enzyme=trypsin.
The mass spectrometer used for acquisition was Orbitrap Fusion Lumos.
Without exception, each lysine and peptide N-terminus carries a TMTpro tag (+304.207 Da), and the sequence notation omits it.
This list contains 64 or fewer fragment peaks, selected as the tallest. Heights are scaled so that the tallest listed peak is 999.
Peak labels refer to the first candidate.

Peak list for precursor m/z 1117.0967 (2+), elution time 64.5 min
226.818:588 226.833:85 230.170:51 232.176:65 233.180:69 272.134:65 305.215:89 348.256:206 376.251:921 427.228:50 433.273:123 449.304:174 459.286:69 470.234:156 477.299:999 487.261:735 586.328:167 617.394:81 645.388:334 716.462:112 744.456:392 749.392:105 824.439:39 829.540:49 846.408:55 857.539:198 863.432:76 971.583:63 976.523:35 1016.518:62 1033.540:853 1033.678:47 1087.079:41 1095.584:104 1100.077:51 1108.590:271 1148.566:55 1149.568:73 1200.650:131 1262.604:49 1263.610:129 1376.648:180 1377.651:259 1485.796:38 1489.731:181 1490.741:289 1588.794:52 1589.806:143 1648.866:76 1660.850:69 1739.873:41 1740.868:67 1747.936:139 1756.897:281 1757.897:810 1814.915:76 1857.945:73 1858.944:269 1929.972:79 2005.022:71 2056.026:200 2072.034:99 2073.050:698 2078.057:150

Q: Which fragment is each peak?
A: [(487.261, "y4"), (586.328, "y5 +V"), (749.392, "y6 +Y"), (863.432, "y7 +N"), (976.523, "y8 +L"), (1033.540, "y9 +G"), (1148.566, "y10 +D"), (1262.604, "y11 +N"), (1376.648, "y12 +N"), (1489.731, "y13 +I"), (1588.794, "y14 +V"), (1756.897, "y16 +PA"), (1857.945, "y17 +T"), (376.251, "b1 +A"), (477.299, "b2 +T"), (645.388, "b4 +PA"), (744.456, "b5 +V"), (857.539, "b6 +I"), (971.583, "b7 +N"), (1200.650, "b9 +ND"), (272.134, "y2-NH3"), (470.234, "y4-NH3"), (846.408, "y7-NH3"), (1016.518, "y9-NH3"), (1739.873, "y16-NH3"), (459.286, "b2-H2O"), (348.256, "a1"), (449.304, "a2"), (617.394, "a4"), (716.462, "a5"), (829.540, "a6"), (1108.590, "precursor-NH3(2+)"), (305.215, "whole tag"), (1149.568, "y10 isotope"), (1377.651, "y12 isotope"), (1490.741, "y13 isotope"), (1740.868, "y16-NH3 isotope")]

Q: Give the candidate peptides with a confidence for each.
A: ATPAVINNDGLNYVPTNR (0.99)

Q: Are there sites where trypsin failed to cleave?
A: Missed cleavages: none.